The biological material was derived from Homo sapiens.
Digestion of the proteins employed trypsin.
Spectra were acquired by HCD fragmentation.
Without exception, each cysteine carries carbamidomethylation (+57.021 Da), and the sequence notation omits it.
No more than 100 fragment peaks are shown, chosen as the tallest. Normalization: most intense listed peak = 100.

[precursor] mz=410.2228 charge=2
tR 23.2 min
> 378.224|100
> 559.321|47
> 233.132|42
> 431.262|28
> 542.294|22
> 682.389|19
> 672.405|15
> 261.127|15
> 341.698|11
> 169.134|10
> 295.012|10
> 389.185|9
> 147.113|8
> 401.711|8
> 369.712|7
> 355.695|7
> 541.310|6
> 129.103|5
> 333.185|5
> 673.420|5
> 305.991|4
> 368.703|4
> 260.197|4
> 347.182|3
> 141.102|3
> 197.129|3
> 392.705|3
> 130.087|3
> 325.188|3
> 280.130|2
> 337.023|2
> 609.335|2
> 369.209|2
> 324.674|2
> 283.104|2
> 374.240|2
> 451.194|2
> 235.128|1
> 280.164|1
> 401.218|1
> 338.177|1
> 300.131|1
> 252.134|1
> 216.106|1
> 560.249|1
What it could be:
1. M[Oxidation]LQGNLK 0.99
Chemical formula: C34H62N10O11S; Calculated monoisotopic mass: 818.4320 Da; Mass error: -1.2 ppm; Matched intensity: 74%; From protein: Cysteine dioxygenase type 1 (CDO1, Q16878); Position in protein: 97-103; Measured neutral mass: 818.431 Da; Order not fixed by the main ion series: none
Ions assigned: 129.103 [y1-H2O], 130.087 [y1-NH3], 147.113 [y1], 197.129 [b2-CH4SO], 233.132 [a2], 260.197 [y2], 261.127 [b2], 280.164 [y5^2], 300.131 [internal-QGN], 325.188 [b3-CH4SO], 374.240 [y3], 378.224 [p-CH4SO^2], 389.185 [b3], 401.218 [p-H2O^2], 401.711 [p-NH3^2], 431.262 [y4], 542.294 [y5-NH3], 559.321 [y5], 560.249 [b5], 609.335 [b6-CH4SO], 672.405 [y6]